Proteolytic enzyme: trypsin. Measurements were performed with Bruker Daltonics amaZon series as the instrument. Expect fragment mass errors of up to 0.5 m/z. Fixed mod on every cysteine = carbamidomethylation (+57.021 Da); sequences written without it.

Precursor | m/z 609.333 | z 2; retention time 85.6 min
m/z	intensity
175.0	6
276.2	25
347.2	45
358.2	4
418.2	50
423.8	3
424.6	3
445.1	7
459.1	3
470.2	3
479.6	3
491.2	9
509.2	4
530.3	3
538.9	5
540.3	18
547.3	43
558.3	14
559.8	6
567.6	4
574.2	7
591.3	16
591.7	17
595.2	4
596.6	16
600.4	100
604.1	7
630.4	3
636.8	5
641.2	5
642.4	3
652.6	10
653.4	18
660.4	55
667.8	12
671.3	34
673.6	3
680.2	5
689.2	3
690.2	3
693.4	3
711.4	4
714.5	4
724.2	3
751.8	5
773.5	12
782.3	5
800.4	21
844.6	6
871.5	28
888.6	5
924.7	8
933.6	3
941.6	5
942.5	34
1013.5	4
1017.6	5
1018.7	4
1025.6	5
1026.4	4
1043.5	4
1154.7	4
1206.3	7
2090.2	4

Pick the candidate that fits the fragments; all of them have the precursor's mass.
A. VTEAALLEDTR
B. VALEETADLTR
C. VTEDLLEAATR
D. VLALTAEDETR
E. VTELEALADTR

C

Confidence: 0.99
Explained peaks:
| m/z | ion |
|---|---|
| 600.4 | prec-H2O^2+ |
| 660.4 | y6 |
| 418.2 | y4 |
| 347.2 | y3 |
| 547.3 | y5 |
| 942.5 | b9 |
| 671.3 | b6 |
| 871.5 | b8 |
| 276.2 | y2 |
| 800.4 | b7 |
| 540.3 | b5-H2O |
| 653.4 | b6-H2O |
| 558.3 | b5 |
| 773.5 | y7 |
| 445.1 | b4 |
| 559.8 | y10^2+ |
| 1017.6 | y9 |
| 888.6 | y8 |
| 1025.6 | b10-H2O |
| 782.3 | b7-H2O |
| 509.2 | y9^2+ |
| 1043.5 | b10 |
| 1018.7 | y9 iso1 |
| 1026.4 | b10-H2O iso1 |